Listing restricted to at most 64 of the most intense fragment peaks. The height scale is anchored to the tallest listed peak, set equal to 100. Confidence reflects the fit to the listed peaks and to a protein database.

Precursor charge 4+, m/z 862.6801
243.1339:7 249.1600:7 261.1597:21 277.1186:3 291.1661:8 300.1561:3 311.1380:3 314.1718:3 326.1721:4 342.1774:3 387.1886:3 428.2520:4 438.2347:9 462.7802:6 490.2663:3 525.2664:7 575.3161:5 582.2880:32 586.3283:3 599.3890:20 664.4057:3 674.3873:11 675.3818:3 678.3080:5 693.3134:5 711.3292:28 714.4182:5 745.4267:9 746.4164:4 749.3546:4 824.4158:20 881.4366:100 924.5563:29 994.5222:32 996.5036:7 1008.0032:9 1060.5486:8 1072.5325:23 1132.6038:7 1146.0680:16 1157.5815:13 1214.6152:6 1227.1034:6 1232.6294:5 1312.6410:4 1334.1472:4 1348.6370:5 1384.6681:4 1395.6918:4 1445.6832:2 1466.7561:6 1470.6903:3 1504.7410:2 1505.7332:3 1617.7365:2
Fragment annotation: 243.1339 -> int. LE, 277.1186 -> int. EF, 291.1661 -> y3+, 300.1561 -> int. IDA, 311.1380 -> int. FY, 387.1886 -> int. ASID, 428.2520 -> b4+, 438.2347 -> y4+, 490.2663 -> int. KDFV, 525.2664 -> y5+, 575.3161 -> b5+, 582.2880 -> y6+, 674.3873 -> b6+, 693.3134 -> y7-H2O+, 711.3292 -> y7+, 745.4267 -> b7+, 824.4158 -> y8+, 881.4366 -> y9+, 994.5222 -> y10+, 1008.0032 -> b18++, 1060.5486 -> b10+, 1072.5325 -> b19++, 1146.0680 -> b20++, 1157.5815 -> y11+, 1312.6410 -> b23++, 1395.6918 -> b13+, 1466.7561 -> b14+, 1505.7332 -> b27++
Potential peptides:
1. ALKDFVASIDATYAKQYEEFYIGLEGSFGSK: confident
Modified residues: none
Molecular formula: C160H235N35O50
Calculated mass: 3446.6922 Da
Explained intensity: 68%
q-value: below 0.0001
From protein: DNA replication licensing factor MCM3 (Mcm3, P25206)
Order not shown by the fragments: A1-D4, S8-D10, A11-Y13, K15-E18, G29-K31

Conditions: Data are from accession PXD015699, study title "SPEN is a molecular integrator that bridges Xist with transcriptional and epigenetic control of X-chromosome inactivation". Organism(s): Mus musculus. Conditions of this sample: material: nuclear extract; extract: GFP-trap immunoprecipitate. Protein digestion was performed with trypsin. MS/MS on Q Exactive HF-X, fragmentation by HCD.